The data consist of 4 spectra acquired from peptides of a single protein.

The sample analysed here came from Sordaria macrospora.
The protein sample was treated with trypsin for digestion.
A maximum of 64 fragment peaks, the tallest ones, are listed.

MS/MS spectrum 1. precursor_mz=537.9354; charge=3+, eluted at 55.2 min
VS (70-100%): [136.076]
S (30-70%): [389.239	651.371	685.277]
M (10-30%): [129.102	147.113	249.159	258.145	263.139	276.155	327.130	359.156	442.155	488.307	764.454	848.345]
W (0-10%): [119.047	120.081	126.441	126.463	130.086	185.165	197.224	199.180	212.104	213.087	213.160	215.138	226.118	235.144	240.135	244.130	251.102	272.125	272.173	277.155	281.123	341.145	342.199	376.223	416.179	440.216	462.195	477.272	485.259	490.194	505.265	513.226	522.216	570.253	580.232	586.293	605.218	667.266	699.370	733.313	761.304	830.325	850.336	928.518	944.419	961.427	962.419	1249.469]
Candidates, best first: {"DKDPGGDYLYVLEK": "99%"}
Peaks accounted for:
y1-H2O	129.10
y1-NH3	130.09
imm. Y	136.08
y1	147.11
int. VL-CO	185.17
int. PGG	212.10
int. DP	213.09
int. VL	213.16
b2-H2O	226.12
int. YV-CO	235.14
b2	244.13
int. YL-CO	249.16
y2-H2O	258.15
int. YV	263.14
y2	276.16
int. YL	277.16
int. DPGG	327.13
b3-H2O	341.15
int. VLE	342.20
b3	359.16
int. LYV	376.22
y3	389.24
int. YLY	440.22
y4	488.31
int. PGGDY	490.19
int. YVLE	505.27
b5	513.23
b6	570.25
y5	651.37
b7-H2O	667.27
b7	685.28
y6	764.45
b8-H2O	830.33
b8	848.35
b9	961.43

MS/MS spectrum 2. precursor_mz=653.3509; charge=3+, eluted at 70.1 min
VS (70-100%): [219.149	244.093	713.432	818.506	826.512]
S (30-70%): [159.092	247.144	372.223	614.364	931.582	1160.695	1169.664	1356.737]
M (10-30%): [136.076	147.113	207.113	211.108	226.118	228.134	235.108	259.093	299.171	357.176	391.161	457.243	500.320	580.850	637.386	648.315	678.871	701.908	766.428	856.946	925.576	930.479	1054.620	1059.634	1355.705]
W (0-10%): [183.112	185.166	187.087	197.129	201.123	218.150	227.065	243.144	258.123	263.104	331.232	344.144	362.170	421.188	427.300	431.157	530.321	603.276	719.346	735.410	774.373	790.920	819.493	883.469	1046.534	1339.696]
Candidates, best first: {"VFDQIWDEVIVNKPQK": "99%"}
Peaks accounted for:
y1	147.11
imm. W	159.09
a2	219.15
int. PQ	226.12
int. FD-CO	235.11
int. NK	243.14
int. DQ	244.09
b2	247.14
int. FD	263.10
y5-NH3²⁺	299.17
int. DEV	344.14
int. DQI	357.18
b3	362.17
y3	372.22
int. FDQ	391.16
int. WDE	431.16
y4	500.32
y5	614.36
y6	713.43
y7	826.51
y8	925.58
y9	1054.62
y10	1169.66
y11	1355.71
Likely also present: VQAWYAQSFEEITQLPRPHLAK, charge 4, m/z 653.85; its peaks: y2 218.15, b2 228.13, y3 331.23, b5 648.32, b6 719.35, y8 931.58, y9 1059.63, y10 1160.70

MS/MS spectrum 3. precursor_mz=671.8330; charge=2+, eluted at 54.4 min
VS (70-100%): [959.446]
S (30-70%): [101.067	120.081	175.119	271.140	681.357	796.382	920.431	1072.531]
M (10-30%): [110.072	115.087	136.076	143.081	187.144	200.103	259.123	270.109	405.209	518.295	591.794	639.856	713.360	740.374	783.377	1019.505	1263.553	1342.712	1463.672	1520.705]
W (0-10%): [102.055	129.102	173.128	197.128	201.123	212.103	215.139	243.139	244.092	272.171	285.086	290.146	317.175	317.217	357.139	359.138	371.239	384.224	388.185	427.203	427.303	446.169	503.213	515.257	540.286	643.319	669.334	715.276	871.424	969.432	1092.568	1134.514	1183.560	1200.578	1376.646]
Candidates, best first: {"AAQLYDYLTER": "99%"}
Peaks accounted for:
imm. E	102.06
a2	115.09
imm. Y	136.08
b2	143.08
y1	175.12
int. LT-CO	187.14
int. LT-H2O	197.13
int. AQ	200.10
int. LT	215.14
b3	271.14
b4	384.22
y3-NH3	388.19
y3	405.21
y4	518.30
y9-H2O²⁺	591.79
y5	681.36
y6	796.38
y7	959.45
y8	1072.53
y9-NH3	1183.56
y9	1200.58
Likely also present: WDPNM(ox)SPGDFGSLEDVHNEIHDR, charge 4, m/z 671.54; its peaks: y2 290.15, y3 427.20, y4 540.29, y5 669.33, y6 783.38, y7 920.43, y8 1019.51, y11 1376.65, y13 1520.71

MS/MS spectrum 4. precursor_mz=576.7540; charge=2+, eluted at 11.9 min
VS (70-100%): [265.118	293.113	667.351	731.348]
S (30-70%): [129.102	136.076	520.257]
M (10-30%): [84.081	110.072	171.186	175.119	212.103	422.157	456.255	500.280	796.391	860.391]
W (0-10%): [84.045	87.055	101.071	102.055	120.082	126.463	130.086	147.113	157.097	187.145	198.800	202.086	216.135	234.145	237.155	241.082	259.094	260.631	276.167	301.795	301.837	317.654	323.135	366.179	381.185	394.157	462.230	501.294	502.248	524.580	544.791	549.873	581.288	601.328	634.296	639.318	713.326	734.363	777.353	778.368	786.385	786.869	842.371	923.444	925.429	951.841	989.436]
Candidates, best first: {"YEEPNPM(ox)TR": "99%"}
Peaks accounted for:
imm. E-H2O	84.05
imm. N	87.06
imm. E	102.06
imm. Y	136.08
y1	175.12
int. PN	212.10
int. EE-H2O	241.08
int. EE	259.09
y4²⁺	260.63
a2	265.12
y2	276.17
b2	293.11
y5²⁺	317.65
y6²⁺	366.18
a3	394.16
b3	422.16
y4-CH4SO	456.26
y4-H2O	502.25
y4	520.26
y5	634.30
y6-CH4SO	667.35
y6	731.35
y7-CH4SO	796.39
y7-H2O	842.37
y7	860.39
y8	989.44

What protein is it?
KTI12 protein (SMACR_02247, A0A8S8ZEA6).

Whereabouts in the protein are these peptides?
AAQLYDYLTER (18-28), YEEPNPMTR (251-259), VFDQIWDEVIVNKPQK (279-294), DKDPGGDYLYVLEK (306-319).

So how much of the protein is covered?
12% of the protein: 50 of 416 residues.